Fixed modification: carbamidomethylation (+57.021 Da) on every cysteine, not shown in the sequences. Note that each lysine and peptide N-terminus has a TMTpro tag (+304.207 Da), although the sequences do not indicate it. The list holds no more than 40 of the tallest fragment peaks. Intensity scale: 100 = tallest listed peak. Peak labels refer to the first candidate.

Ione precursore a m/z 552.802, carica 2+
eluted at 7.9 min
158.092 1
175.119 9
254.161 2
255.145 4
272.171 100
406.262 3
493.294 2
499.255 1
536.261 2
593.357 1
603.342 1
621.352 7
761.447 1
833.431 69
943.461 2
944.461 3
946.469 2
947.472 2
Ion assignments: 175.119 y1; 272.171 y2; 406.262 b1; 493.294 b2; 621.352 b3; 833.431 b5; 158.092 y1-NH3; 254.161 y2-H2O; 255.145 y2-NH3; 603.342 b3-H2O; 593.357 a3
Peptide matches:
1. TSQPDPR [almost certain, 98%]
Mods: only the fixed ones
Elemental formula: C40[13C]7H78N12[15N]2O16
Monoisotopic mass: 1103.5896 Da
Intensity explained: 94%
Organism: Mus musculus
Peptide ends: one end was not made by the enzyme
Residues the ladder does not order: P4-D5

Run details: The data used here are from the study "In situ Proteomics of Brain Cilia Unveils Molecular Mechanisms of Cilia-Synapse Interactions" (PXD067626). This one is from Mus musculus. Sample conditions: extract: streptavidin-enriched biotinylated proteins; fraction: fraction 2. The sample was digested using trypsin. Spectra were acquired by HCD fragmentation.